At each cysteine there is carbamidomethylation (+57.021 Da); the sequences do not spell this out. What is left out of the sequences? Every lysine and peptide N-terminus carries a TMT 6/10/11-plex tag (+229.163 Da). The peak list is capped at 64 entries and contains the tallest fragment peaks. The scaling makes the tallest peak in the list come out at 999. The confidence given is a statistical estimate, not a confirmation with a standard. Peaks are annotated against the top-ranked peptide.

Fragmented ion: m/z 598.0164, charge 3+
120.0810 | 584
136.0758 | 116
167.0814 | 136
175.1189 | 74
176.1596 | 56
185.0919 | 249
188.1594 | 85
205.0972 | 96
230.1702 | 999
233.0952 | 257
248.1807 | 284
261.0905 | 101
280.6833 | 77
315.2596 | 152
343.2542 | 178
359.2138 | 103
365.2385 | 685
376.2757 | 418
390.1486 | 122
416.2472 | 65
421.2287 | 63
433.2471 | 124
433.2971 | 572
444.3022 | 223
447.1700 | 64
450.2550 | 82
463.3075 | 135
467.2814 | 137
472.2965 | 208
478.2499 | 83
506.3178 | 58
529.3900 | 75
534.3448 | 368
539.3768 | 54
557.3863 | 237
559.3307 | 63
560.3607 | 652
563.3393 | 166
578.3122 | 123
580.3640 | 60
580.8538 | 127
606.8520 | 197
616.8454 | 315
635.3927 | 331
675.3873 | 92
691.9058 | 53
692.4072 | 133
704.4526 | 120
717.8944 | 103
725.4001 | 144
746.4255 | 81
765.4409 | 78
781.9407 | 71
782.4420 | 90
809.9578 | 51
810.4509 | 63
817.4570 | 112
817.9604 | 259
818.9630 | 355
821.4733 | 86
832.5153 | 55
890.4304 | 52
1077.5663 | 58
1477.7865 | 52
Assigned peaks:
376.28 y1 +K
463.31 y2 +S
560.36 y3 +P
280.68 y3++
675.39 y4 +D
416.25 y5++ +R
450.26 y9+++
725.40 y10++ +T
343.25 b1 +I
444.30 b2 +T
557.39 b3 +I
704.45 b4 +F
832.52 b5 +Q
559.33 b7++ +ER
616.85 b8++ +D
539.38 b3-H2O
315.26 a1
529.39 a3
120.08 Imm-F
230.17 cleaved tag
Peptide: ITIFQERDPSK, 0.99
Modifications: only the fixed ones
Chemical formula: C75[13C]8H136N18[15N]2O23
Calculated mass: 1791.0296 Da
Intensity explained: 41%
Bond coverage: 10 of 10
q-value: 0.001
From protein: Glyceraldehyde-3-phosphate dehydrogenase (GAPDH, P04406)
Measured neutral mass: 1791.027 Da

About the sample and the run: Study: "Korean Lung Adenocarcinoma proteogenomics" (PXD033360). Biological source: Homo sapiens. Conditions of this sample: material: lung tissue; clinical group: never-smoker lung adenocarcinoma without EGFR or ALK alteration; extract: tryptic peptides, high-pH reversed-phase fraction, global proteome; fraction: 16. Cleavage enzyme: trypsin. Setup: Q Exactive, HCD.